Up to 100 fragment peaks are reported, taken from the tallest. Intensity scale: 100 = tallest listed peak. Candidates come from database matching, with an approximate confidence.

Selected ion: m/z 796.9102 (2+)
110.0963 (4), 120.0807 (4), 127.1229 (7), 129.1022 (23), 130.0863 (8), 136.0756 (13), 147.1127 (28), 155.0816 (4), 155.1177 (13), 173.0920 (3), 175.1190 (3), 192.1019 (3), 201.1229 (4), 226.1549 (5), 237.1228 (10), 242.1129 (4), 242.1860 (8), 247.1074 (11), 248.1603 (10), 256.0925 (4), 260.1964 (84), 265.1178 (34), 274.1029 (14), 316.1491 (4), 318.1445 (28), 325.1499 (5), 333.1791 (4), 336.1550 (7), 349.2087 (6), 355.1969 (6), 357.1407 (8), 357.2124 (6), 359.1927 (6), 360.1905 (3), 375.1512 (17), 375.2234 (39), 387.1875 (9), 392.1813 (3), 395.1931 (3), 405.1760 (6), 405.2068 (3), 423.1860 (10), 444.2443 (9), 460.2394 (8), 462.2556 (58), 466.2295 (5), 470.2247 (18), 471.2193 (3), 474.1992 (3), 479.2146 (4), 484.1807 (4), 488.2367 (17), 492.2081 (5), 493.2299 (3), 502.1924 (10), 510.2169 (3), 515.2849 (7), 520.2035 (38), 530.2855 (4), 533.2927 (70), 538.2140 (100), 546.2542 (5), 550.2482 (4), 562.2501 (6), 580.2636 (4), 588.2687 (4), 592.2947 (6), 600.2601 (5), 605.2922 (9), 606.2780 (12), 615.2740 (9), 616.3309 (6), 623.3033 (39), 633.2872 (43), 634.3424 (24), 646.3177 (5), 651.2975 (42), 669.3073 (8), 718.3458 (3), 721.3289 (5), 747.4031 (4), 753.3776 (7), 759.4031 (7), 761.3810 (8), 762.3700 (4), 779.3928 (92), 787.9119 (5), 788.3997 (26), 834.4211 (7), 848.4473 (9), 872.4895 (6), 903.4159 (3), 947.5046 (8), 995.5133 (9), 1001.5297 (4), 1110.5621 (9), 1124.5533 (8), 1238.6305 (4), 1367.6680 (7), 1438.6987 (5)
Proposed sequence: [+26.0157]-KAEQYLLENETTK
Match probability: 65%
Measured neutral mass: 1591.806 Da
Fragment annotation: a1 at 127.12, y1-H2O at 129.10, y1-NH3 at 130.09, immonium Y at 136.08, y1 at 147.11, b1 at 155.12, b2 at 226.15, y2 at 248.16, y3 at 349.21, b3 at 355.20, y4-H2O at 460.24, b4-NH3 at 466.23, y5 at 592.29, b5 at 646.32, y6 at 721.33, b6 at 759.40, precursor-H2O++ at 787.91, precursor-NH3++ at 788.40, y7 at 834.42, b7 at 872.49, y8 at 947.50, b8 at 1001.53, y9 at 1110.56, y10 at 1238.63, y11 at 1367.67, y12 at 1438.70

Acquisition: Proteolysis: trypsin. Fragmentation by HCD; spectra measured on Orbitrap Exploris 480.